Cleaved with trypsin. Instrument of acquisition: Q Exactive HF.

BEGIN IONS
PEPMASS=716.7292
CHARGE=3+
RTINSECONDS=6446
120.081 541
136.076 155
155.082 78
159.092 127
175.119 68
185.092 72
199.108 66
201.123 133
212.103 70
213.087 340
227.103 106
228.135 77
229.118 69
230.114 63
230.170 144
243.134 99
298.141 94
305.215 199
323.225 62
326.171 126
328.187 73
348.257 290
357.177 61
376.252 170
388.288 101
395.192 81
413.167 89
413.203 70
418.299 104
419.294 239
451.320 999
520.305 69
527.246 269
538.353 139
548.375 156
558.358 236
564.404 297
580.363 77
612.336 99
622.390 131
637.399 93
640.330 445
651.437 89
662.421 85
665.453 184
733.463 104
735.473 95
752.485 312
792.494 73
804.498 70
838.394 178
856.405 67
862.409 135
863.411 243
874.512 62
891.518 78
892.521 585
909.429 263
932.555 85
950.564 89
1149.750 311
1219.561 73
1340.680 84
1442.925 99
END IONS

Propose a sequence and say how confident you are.
1) [TMTpro]-AC[Trioxidation]IDTALENLSTLK[TMTpro], probability 90%

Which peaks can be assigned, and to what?
451.320 y1 | 564.404 y2 | 665.453 y3 | 752.485 y4 | 376.252 b1 | 527.246 b2 | 640.330 b3 | 856.405 b5 | 838.394 b5-H2O | 909.429 b6-H2O | 348.257 a1 | 612.336 a3 | 357.177 internal-LEN | 305.215 cleaved tag

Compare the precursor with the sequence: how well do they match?
Since the calculated m/z is 716.7286, the error works out to +0.8 ppm.

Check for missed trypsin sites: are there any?
Count: 0.

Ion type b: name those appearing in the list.
b1, b2, b3 and b5.